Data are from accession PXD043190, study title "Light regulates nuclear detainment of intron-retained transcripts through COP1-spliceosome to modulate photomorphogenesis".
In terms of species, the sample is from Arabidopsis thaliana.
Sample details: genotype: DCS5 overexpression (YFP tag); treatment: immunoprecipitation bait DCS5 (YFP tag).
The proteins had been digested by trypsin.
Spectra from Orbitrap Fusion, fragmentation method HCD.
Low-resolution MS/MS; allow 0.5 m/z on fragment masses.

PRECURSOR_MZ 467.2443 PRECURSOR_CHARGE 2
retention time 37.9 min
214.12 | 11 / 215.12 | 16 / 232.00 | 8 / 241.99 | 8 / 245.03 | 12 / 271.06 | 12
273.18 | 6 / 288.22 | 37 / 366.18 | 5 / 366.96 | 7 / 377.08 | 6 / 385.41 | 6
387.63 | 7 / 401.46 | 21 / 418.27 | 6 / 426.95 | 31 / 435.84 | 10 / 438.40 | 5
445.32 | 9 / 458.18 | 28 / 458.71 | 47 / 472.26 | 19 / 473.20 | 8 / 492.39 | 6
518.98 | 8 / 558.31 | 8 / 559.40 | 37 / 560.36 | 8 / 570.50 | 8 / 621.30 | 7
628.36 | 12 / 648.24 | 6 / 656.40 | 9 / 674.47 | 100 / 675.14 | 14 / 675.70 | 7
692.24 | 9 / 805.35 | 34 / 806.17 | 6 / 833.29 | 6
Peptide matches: {"QMDSAILR": "99%"}
Modifications: none | Formula: C38H68N12O13S | Precursor mass error: -1.0 ppm | Backbone bonds with an ion: 6 of 7 | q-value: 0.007 | Neutral mass: 932.474 Da | Order not fixed by the main ion series: L7-R8
Labelled peaks: 232.00 [a2+], 241.99 [b2-H2O+], 271.06 [y2-NH3+ or y5-H2O++], 288.22 [y2+], 401.46 [y3+], 458.71 [p-H2O++], 472.26 [y4+], 473.20 [y4+ isotope], 559.40 [y5+], 560.36 [y5+ isotope], 628.36 [b6-H2O+], 656.40 [y6-H2O+], 674.47 [y6+], 805.35 [y7+], 806.17 [y7+ isotope]